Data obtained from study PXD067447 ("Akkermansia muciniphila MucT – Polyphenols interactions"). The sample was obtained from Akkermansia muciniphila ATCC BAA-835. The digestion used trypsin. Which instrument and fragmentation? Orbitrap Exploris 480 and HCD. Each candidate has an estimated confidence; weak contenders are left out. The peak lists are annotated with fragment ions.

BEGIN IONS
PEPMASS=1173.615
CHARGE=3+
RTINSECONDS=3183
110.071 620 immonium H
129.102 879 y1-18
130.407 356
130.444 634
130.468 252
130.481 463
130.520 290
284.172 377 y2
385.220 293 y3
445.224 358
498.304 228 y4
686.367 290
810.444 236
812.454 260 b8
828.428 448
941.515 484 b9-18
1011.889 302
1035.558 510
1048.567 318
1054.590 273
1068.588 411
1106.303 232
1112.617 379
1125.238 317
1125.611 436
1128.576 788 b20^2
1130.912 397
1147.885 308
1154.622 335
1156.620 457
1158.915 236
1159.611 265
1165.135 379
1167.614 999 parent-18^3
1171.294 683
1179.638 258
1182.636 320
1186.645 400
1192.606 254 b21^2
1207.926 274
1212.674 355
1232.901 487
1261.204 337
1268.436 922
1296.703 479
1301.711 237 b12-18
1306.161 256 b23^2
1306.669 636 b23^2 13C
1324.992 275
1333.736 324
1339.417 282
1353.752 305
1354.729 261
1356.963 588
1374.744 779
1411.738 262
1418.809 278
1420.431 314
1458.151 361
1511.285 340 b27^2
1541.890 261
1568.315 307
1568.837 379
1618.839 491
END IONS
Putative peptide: ALSAVVRDFFGRSQLSQFMDQINPLAELTHK (0.60)